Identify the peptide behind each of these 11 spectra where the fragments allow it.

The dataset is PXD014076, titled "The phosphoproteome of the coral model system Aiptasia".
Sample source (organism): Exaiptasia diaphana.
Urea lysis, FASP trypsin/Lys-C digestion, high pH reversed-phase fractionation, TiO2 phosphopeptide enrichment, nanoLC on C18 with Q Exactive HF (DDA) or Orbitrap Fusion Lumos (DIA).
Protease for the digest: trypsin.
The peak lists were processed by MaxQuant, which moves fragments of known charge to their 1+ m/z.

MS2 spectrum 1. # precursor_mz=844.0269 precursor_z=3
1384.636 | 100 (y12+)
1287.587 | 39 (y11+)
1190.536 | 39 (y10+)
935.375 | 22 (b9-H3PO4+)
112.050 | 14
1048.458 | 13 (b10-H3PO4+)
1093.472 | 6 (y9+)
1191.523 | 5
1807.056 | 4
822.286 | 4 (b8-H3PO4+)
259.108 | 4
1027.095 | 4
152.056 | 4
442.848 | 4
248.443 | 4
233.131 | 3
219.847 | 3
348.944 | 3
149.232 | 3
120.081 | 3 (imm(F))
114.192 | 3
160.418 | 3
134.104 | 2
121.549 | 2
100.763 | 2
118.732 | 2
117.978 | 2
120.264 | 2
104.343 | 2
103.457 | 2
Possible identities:
- GMS(+79.97)FGNDMIIPPPPVDYNDNEK | very likely
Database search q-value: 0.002

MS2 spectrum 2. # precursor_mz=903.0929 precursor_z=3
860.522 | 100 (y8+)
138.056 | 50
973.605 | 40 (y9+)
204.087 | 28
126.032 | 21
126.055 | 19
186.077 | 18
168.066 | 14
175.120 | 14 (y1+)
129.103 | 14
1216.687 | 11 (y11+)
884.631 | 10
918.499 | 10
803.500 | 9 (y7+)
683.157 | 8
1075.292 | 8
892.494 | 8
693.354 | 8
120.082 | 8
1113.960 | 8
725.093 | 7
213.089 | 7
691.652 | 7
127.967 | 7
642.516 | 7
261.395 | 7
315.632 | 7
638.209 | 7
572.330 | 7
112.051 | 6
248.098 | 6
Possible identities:
- KRS(+79.97)SASSEESGSAM(+15.99)NELGSLLTTLR | long shot
- KRSS(+79.97)ASSEESGSAM(+15.99)NELGSLLTTLR | long shot
- KRSSAS(+79.97)SEESGSAM(+15.99)NELGSLLTTLR | long shot
- KRSSASS(+79.97)EESGSAM(+15.99)NELGSLLTTLR | long shot

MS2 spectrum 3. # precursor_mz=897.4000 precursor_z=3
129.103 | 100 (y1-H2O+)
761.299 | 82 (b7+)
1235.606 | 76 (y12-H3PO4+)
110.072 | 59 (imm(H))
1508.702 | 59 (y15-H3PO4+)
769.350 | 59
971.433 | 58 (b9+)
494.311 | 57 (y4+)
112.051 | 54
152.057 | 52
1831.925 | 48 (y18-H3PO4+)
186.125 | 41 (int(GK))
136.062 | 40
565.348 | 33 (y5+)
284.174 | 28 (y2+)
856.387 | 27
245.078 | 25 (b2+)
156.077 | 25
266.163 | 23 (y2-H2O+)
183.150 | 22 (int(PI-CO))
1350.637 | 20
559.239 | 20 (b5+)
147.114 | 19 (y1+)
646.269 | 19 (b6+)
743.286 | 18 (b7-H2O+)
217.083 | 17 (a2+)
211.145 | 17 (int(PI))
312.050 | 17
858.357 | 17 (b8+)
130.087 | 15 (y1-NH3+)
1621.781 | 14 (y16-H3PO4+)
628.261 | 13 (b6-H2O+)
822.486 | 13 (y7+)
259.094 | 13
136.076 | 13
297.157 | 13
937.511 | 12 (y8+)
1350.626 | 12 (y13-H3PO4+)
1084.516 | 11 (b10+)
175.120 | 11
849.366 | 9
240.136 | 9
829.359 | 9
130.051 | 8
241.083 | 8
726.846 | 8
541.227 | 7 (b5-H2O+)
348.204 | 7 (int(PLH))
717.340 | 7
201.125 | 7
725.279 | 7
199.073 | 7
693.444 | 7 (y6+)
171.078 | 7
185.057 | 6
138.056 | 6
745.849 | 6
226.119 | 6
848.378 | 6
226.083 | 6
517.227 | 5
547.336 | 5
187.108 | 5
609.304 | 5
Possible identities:
- DEGKESDPILGTDGS(+79.97)GDDEKAPLHK | very likely

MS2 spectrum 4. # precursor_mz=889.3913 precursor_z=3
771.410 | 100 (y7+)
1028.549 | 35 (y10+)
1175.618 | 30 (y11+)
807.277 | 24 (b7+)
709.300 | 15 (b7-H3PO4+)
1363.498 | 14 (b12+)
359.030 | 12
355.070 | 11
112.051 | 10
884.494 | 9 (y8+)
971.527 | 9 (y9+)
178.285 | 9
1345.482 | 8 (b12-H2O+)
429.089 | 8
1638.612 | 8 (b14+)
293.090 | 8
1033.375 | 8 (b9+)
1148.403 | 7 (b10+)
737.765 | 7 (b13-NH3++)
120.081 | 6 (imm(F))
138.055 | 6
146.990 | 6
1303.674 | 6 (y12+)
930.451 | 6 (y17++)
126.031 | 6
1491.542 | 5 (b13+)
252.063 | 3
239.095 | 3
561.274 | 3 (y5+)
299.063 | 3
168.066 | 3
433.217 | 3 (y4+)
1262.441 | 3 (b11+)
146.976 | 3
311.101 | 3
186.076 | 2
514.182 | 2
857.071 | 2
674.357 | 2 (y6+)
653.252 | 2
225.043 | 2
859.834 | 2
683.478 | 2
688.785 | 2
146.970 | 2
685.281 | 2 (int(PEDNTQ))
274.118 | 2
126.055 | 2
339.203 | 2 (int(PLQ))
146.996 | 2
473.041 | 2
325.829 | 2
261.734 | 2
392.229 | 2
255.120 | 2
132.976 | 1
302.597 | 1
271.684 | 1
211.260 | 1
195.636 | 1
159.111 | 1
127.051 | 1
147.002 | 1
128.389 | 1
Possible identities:
- (-17.03)-QGS(+79.97)RNSNPEDNTQFGSLPLQNSGR | toss-up
- (-17.03)-QGSRNS(+79.97)NPEDNTQFGSLPLQNSGR | toss-up

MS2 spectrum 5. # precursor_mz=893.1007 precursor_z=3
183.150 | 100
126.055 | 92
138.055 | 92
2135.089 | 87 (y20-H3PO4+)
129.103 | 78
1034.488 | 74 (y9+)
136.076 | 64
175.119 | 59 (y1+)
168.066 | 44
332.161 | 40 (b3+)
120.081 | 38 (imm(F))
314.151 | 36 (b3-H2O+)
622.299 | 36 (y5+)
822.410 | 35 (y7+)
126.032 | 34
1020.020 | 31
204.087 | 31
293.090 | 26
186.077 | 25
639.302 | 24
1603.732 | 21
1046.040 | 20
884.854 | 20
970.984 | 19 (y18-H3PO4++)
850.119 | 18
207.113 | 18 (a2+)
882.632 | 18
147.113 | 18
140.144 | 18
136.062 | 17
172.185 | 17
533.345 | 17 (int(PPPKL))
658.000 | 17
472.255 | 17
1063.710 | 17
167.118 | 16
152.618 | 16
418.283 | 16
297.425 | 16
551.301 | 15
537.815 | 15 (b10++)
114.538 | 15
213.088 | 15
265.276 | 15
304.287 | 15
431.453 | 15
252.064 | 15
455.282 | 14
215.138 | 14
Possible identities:
- SFPIPPPKLPTTAS(+79.97)EPDLSQGFDR | toss-up
- SFPIPPPKLPTT(+79.97)ASEPDLSQGFDR | long shot
- SFPIPPPKLPT(+79.97)TASEPDLSQGFDR | long shot

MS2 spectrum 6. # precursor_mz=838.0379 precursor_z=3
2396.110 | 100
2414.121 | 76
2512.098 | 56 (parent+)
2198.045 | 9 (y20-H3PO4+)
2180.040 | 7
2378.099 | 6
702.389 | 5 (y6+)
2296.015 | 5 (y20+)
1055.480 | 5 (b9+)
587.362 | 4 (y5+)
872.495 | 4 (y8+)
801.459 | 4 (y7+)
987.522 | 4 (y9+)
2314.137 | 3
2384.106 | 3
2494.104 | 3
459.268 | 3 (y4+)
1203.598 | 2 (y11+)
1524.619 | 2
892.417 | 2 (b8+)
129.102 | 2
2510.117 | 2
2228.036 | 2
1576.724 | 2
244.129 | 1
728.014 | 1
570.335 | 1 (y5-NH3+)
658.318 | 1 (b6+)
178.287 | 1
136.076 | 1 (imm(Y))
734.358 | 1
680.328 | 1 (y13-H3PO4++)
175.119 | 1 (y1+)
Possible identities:
- TDGRVEFSYSS(+79.97)TDDAVDKGQVR | toss-up
- TDGRVEFSYS(+79.97)STDDAVDKGQVR | toss-up

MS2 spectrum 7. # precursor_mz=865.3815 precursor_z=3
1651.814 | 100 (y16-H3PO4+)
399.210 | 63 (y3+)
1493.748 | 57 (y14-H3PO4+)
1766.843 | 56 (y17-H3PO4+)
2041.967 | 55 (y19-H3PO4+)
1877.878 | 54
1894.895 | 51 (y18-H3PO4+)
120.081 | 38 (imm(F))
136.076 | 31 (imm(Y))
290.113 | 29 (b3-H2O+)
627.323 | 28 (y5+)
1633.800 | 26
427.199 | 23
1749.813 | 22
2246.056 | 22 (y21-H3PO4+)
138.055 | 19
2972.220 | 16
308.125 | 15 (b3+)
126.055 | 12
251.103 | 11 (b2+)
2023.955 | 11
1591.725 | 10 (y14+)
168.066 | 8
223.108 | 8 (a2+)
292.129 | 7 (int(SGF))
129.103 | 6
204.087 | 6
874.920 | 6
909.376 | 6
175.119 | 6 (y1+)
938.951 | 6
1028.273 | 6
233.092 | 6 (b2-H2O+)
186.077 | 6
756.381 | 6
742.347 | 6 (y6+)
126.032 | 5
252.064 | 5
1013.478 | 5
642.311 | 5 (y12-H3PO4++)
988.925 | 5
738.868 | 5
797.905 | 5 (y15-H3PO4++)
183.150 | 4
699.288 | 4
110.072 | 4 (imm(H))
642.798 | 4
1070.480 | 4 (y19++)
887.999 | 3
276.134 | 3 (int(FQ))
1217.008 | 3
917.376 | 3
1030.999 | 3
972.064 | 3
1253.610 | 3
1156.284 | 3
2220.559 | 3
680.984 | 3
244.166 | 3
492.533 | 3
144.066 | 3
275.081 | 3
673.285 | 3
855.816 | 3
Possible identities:
- YSGFFQDGTPLTGSRAS(+79.97)DLDHSR | toss-up
- YSGFFQDGTPLTGS(+79.97)RASDLDHSR | long shot
- YSGFFQDGTPLT(+79.97)GSRASDLDHSR | long shot

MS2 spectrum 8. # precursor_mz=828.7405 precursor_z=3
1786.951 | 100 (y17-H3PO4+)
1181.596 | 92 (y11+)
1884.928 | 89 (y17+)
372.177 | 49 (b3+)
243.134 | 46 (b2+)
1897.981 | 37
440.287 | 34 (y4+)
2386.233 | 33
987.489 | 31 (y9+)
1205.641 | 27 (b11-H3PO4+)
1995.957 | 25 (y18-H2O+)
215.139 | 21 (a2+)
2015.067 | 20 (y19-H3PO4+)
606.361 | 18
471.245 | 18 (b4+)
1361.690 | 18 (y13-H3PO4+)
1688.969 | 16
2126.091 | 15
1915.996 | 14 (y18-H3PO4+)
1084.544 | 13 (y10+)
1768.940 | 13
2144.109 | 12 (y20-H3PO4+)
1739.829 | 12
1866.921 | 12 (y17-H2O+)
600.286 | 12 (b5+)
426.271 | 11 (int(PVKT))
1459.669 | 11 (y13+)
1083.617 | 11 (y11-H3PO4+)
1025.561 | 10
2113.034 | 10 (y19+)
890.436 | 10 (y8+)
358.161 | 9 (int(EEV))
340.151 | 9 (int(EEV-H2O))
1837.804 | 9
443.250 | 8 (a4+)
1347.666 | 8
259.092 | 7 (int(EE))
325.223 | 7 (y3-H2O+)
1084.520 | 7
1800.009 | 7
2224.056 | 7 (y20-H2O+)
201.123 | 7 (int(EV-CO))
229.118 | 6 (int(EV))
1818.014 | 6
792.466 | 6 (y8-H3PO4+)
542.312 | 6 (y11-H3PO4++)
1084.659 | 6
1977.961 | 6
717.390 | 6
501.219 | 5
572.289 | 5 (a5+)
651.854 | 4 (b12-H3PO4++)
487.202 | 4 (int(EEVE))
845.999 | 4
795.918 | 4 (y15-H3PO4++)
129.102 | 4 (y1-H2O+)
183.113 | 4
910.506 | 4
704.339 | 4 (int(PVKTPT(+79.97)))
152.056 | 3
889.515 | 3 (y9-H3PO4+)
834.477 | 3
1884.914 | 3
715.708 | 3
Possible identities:
- LEEVEPVKTPT(+79.97)PPPPSVS(+79.97)PPVK | very likely
- LEEVEPVKTPT(+79.97)PPPPS(+79.97)VSPPVK | long shot
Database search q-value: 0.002

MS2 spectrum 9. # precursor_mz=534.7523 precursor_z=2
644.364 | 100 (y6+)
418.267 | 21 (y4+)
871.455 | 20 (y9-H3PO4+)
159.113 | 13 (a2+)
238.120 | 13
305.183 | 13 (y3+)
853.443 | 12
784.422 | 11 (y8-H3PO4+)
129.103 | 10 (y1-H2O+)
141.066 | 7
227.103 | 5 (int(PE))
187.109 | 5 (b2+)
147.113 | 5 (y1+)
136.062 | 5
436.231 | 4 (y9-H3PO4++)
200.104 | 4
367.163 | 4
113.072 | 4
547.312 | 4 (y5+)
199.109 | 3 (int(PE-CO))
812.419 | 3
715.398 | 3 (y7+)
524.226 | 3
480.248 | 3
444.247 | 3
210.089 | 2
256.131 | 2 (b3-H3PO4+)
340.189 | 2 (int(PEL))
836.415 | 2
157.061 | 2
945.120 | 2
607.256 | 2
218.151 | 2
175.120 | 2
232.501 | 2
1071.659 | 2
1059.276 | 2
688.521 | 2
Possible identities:
- VSS(+79.97)APELGTK | near certain
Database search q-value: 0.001

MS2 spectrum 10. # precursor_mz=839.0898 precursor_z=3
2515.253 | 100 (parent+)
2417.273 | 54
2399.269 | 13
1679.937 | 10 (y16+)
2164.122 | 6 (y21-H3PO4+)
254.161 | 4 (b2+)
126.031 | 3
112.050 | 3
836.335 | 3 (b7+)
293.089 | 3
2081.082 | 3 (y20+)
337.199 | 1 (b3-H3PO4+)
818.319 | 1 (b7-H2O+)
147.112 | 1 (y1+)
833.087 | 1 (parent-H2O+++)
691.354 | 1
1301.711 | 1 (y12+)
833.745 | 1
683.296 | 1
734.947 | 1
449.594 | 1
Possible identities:
- RPT(+79.97)GESQPPAISEEGLVRPSSIK | toss-up
- RPTGES(+79.97)QPPAISEEGLVRPSSIK | long shot

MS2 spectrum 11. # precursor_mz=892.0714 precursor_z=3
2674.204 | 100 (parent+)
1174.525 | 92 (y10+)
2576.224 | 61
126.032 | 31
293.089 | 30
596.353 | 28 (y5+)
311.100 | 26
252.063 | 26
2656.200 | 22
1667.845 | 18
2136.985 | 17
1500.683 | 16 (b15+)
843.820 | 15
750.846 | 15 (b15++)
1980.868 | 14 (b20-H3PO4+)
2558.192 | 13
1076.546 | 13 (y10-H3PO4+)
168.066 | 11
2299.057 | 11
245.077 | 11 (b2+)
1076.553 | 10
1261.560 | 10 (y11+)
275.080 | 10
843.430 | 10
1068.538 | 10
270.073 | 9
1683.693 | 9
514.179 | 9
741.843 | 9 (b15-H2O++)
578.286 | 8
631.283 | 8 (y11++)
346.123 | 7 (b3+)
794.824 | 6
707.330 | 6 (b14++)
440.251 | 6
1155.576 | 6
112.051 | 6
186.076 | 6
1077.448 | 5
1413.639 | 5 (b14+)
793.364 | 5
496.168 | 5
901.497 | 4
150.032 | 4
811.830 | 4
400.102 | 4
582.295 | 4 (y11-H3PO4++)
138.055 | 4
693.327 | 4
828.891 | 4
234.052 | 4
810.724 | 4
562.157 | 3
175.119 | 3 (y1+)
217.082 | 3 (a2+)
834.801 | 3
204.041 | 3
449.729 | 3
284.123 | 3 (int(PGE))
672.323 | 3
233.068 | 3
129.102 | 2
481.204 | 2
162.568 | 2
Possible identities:
- DETPKKEGEGAEAASPGEQS(+79.97)PPVQR | very likely
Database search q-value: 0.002